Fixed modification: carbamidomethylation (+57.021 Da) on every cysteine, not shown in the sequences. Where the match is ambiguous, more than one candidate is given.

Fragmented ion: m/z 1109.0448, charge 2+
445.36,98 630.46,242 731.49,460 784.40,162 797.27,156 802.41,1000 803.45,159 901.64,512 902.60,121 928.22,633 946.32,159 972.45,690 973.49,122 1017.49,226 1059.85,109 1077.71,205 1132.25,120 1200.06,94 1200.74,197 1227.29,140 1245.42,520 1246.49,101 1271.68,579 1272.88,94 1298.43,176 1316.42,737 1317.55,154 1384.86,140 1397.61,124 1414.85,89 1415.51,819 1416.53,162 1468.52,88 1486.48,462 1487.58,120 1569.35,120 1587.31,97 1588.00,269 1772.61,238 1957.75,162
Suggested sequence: (+26.02)-SGETEDSTIADIAVATNAGQIK
Certainty: highly likely
Calculated mass: 2216.0808 Da | Mass error: -2.6 ppm | Explained intensity: 88% | Backbone bonds with an ion: 11 of 21 | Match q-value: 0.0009 | Species: Bacillus subtilis | Precursor neutral mass: 2216.075 Da
Peak annotations:
445.36,98 [y4] 630.46,242 [y6] 731.49,460 [y7] 784.40,162 [y8-H2O] 797.27,156 [?] 802.41,1000 [y8] 803.45,159 [y8 isotope] 901.64,512 [y9] 902.60,121 [y9 isotope] 928.22,633 [b9-H2O] 946.32,159 [b9] 972.45,690 [y10] 973.49,122 [y10 isotope] 1017.49,226 [b10] 1059.85,109 [?] 1077.71,205 [?] 1132.25,120 [b11] 1200.06,94 [?] 1200.74,197 [y12] 1227.29,140 [?] 1245.42,520 [b12] 1246.49,101 [b12 isotope] 1271.68,579 [y13] 1272.88,94 [y13 isotope] 1298.43,176 [b13-H2O] 1316.42,737 [b13] 1317.55,154 [b13 isotope] 1384.86,140 [y14] 1397.61,124 [b14-H2O] 1414.85,89 [?] 1415.51,819 [b14] 1416.53,162 [b14 isotope] 1468.52,88 [b15-H2O] 1486.48,462 [b15] 1487.58,120 [b15 isotope] 1569.35,120 [?] 1587.31,97 [?] 1588.00,269 [?] 1772.61,238 [b18] 1957.75,162 [b20]

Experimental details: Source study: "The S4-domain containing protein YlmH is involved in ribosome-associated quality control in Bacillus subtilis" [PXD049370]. The biological source of the sample is Bacillus subtilis subsp. subtilis str. 168. The sample: strain: 168; material: cells; medium: LB; extract: anti-FLAG affinity pull-down, in-gel tryptic digest. Digestion of the proteins employed trypsin. Note that the instrument was Q Exactive Plus. The fragment scans are low resolution (about ±0.5 m/z).